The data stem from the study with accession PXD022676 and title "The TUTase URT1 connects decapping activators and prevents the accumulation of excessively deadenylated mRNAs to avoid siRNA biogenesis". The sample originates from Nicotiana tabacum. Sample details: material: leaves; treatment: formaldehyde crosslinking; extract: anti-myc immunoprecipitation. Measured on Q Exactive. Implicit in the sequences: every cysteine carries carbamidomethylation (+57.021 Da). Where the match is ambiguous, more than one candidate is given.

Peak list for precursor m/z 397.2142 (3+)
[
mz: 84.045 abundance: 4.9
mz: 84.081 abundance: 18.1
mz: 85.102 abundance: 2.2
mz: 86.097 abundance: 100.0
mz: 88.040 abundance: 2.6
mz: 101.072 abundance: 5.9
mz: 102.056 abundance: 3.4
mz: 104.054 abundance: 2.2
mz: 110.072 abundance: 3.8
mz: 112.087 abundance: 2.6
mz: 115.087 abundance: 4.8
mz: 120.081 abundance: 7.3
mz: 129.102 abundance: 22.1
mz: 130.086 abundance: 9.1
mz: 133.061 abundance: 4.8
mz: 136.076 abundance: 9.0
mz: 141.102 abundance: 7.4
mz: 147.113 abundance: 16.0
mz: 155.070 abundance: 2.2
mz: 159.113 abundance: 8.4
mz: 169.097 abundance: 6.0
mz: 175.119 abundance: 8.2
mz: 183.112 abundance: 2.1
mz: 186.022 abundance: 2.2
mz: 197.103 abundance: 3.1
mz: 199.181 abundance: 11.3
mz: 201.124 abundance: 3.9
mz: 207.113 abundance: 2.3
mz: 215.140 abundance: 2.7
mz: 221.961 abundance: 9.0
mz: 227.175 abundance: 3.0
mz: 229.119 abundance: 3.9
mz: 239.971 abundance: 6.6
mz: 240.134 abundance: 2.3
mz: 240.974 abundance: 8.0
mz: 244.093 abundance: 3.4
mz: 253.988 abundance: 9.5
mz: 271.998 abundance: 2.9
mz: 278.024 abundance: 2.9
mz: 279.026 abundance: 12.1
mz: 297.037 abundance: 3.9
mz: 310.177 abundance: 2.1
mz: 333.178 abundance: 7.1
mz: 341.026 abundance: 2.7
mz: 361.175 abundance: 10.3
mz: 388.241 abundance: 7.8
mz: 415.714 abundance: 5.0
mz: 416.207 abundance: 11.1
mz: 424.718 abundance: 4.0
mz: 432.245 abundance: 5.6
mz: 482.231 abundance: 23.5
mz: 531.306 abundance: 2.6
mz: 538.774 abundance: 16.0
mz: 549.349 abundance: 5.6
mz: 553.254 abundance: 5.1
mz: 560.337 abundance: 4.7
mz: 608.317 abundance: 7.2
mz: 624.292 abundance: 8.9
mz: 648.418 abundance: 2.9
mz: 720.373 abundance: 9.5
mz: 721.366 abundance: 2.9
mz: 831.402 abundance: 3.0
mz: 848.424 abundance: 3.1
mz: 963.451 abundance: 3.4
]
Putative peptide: ILDQCKVGEK (prob. 0.99)
Molecular formula: C50H88N14O17S
Calculated mass: 1188.6173 Da
Share of listed intensity explained: 61%
Precursor neutral mass: 1188.621 Da
Order not fixed by the main ion series: G8-E9
What each peak is: 84.045 immonium E-H2O, 84.081 immonium K-NH3, 86.097 immonium L/I, 88.040 immonium D, 101.072 immonium Q, 102.056 immonium E, 129.102 y1-H2O, 130.086 y1-NH3, 147.113 y1, 199.181 a2, 201.124 int. LD-CO, 227.175 b2, 229.119 int. LD, 244.093 int. DQ, 333.178 y3, 415.714 y7-H2O(2+), 416.207 y7-NH3(2+), 424.718 y7(2+), 432.245 y4, 482.231 y8(2+), 538.774 y9(2+), 560.337 y5, 720.373 y6, 721.366 y6 iso1, 831.402 y7-NH3, 848.424 y7, 963.451 y8